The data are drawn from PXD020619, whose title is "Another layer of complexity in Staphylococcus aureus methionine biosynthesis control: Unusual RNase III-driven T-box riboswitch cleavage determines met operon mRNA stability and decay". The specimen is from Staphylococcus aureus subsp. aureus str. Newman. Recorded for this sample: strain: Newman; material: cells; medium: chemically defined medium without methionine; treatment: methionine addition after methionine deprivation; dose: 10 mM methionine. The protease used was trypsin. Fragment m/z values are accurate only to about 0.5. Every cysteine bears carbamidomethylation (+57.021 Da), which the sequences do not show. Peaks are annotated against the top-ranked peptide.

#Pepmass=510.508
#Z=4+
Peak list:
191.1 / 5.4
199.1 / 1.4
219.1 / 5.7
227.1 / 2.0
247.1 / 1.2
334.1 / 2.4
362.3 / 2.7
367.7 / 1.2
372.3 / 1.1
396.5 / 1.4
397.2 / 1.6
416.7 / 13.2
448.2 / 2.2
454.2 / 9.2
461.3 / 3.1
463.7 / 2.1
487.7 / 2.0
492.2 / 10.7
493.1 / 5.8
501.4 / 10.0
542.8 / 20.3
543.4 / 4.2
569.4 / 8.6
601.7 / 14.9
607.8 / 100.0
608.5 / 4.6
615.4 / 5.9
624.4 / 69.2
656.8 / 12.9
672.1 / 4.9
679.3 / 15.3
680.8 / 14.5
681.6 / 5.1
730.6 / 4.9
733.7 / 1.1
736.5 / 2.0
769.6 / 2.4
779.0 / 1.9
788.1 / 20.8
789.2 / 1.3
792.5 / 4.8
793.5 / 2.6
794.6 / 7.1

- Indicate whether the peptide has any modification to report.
  Yes, specifically a heavy SILAC label on R13, a heavy SILAC label on K14 and a heavy SILAC label on K17.

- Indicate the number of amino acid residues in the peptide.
  A total of 17 residues.

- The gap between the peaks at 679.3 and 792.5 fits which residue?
  The separation is 113.2, consistent with leucine or isoleucine (L/I) at residue mass 113.1.

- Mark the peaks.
  492.2,y8²⁺
542.8,y9²⁺ +T
624.4,y10²⁺ +Y
416.7,y10³⁺
680.8,y11²⁺ +L
730.6,y12²⁺ +V
788.1,y13²⁺ +D
569.4,y14³⁺ +M
607.8,y15³⁺ +D
656.8,y16³⁺ +F
219.1,b2 +AF
334.1,b3 +D
679.3,b6 +MDV
792.5,b7 +L
191.1,a2
793.5,b7 M+1

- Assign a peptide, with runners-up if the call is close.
    AFDMDVLYTGPNR[Label:13C(6)15N(4)]K[Label:13C(6)15N(2)]EEK[Label:13C(6)15N(2)] [firm]

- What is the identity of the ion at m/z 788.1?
  The peak at m/z 788.1 is y13²⁺: the last 13 residues (DVLYTGPNRKEEK), charge 2+.

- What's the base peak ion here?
  The peak at m/z 607.8 comes from y15³⁺, that is, the last 15 residues (DMDVLYTGPNRKEEK), charge 3+.

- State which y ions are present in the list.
  y8, y9, y10, y11, y12, y13, y14, y15 and y16.

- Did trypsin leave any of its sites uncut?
  Zero missed sites.